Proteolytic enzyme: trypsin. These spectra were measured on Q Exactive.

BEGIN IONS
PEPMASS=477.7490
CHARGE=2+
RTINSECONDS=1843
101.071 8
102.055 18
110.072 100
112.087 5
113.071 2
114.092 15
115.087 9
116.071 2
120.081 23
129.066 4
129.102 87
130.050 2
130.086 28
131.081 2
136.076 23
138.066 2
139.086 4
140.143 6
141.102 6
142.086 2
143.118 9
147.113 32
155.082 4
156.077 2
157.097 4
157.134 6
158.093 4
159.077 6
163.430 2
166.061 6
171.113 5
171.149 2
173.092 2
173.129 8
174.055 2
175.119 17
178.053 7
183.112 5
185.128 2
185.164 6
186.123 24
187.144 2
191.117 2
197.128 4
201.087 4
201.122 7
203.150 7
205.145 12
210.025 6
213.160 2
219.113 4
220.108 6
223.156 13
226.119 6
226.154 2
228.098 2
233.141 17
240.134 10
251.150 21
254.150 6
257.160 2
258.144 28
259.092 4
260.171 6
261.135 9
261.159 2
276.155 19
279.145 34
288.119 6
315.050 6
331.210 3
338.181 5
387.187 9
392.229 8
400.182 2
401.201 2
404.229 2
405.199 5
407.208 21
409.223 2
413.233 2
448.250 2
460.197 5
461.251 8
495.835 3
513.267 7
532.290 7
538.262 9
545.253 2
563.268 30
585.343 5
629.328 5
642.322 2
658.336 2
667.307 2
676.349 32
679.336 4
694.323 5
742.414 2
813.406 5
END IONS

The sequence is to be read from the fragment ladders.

For the precursor at m/z 477.7490 in charge state 2+, the neutral mass is 953.483 Da.

Take water plus a proton (19.018) as the start and read the y series from the C-terminus:
y1 147.113: +128.095 = K
y2 276.155: +129.042 = E
y3 405.199: +129.044 = E
y5 563.268: +158.069 = a gap that may be A + S, or G + T (this step gives no order)
y6 676.349: +113.081 = L/I
y7 813.406: +137.057 = H
Difference between MH+ and the last y ion: 141.08 = V with the terminal +42.01

Series: b; read from: N-terminus; start: a proton (1.007):
b1 142.086: +141.079 = V with the terminal +42.01
b2 279.145: +137.059 = H
b3 392.229: +113.084 = L/I
b? 679.336: +287.107 = a gap that may be T + W (this step gives no order)
MH+ less water exceeds the last b ion by 257.14, corresponding to a gap that may be E + K, or R + T (this step gives no order)

Combined: [+42.0106]-VHL[158.069]EEK. These steps give only the mass of each gap. Any L could be I.

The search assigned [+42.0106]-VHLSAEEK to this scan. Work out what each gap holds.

SA accounts for the 158.069 gap (calc. 158.069).
The peptide's calculated mass is 953.482 Da.

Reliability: 99%
Peak assignments: 102.055 is imm E, 110.072 is imm H, 114.092 is a1, 129.102 is y1-H2O, 130.086 is y1-NH3, 131.081 is internal-SA-CO, 142.086 is b1, 147.113 is y1, 159.077 is internal-SA, 173.092 is internal-AE-CO, 173.129 is internal-LS-CO, 183.112 is internal-LS-H2O, 201.087 is internal-AE, 201.122 is internal-LS, 240.134 is b4^2, 251.150 is a2, 258.144 is y2-H2O, 259.092 is internal-EE, 261.135 is b2-H2O, 276.155 is y2, 279.145 is b2, 288.119 is internal-SAE, 338.181 is internal-HLS, 387.187 is y3-H2O, 392.229 is b3, 401.201 is internal-LSAE, 405.199 is y3, 407.208 is y7^2, 461.251 is b4-H2O, 532.290 is b5-H2O, 545.253 is y5-H2O, 563.268 is y5, 658.336 is y6-H2O, 676.349 is y6, 679.336 is b6, 813.406 is y7